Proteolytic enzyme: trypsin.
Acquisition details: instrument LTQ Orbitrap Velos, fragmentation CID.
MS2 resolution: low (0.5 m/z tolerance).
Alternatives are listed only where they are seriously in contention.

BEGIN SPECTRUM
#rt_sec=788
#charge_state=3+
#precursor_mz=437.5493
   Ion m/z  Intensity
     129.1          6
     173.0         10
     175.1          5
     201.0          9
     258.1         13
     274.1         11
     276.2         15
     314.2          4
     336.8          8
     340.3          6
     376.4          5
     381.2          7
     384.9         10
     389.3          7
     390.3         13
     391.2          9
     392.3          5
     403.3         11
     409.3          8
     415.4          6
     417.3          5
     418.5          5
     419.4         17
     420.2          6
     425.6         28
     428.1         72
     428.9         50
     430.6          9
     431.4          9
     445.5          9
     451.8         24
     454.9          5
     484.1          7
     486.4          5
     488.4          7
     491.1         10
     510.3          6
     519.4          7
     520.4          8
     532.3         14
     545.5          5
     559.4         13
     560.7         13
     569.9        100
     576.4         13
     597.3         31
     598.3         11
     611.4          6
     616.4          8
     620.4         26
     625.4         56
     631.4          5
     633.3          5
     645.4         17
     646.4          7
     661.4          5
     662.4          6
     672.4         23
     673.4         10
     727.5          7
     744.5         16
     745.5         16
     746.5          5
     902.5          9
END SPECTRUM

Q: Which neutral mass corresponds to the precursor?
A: Neutral mass: 1309.626 Da; formula: (m/z − 1.00728) × 3.

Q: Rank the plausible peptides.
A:
- ATVHPSGEEEVR: confident

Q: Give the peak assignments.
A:
173.0,b2
175.1,y1
274.1,y2
390.3,b8^2
403.3,y3 or y7^2
409.3,b4
451.8,y8^2
454.9,b9^2
519.4,b10^2
520.4,y9^2
532.3,y4
569.9,y10^2
620.4,y11^2
661.4,y5
902.5,y8

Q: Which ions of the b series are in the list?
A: b2, b4, b8, b9 and b10.

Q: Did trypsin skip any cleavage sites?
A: There are none.